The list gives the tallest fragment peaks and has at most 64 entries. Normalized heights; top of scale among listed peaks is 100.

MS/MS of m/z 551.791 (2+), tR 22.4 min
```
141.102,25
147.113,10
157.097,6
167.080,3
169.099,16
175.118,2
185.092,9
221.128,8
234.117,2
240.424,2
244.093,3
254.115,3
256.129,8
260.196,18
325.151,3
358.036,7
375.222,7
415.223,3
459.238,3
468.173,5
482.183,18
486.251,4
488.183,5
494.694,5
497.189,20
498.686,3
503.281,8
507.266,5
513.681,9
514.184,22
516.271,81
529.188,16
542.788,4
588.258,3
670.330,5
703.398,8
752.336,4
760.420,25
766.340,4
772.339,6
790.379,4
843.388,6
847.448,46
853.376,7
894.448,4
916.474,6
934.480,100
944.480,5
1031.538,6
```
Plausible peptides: {"APSSGSIQDLK": "high"}
Modifications: none
Chemical formula: C46H79N13O18
Matched intensity: 71%
Backbone bonds with an ion: 9 of 10
Stretches of unproven order: S6-I7
Annotated peaks: y9 (934.480), y10++ (516.271), y8 (847.448), y7 (760.420), a2 (141.102), y2 (260.196), b2 (169.099), y1 (147.113), internal PS (185.092), y4 (503.281), b3 (256.129), y6 (703.398), y3 (375.222), y10 (1031.538), y9-H2O (916.474), internal PS-CO (157.097), b9 (843.388), y10-H2O++ (507.266), y4-NH3 (486.251), prec-H2O++ (542.788), internal QD (244.093), internal PS-H2O (167.080), y8-H2O++ (415.223), b4-H2O (325.151)

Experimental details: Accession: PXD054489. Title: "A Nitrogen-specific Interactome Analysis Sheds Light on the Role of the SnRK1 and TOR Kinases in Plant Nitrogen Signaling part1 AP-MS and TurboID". The sample analysed here came from Arabidopsis thaliana. The sample: strain: PSB-D cell culture; material: cell suspension culture cells. Cleavage enzyme: trypsin. These spectra were measured on Q Exactive.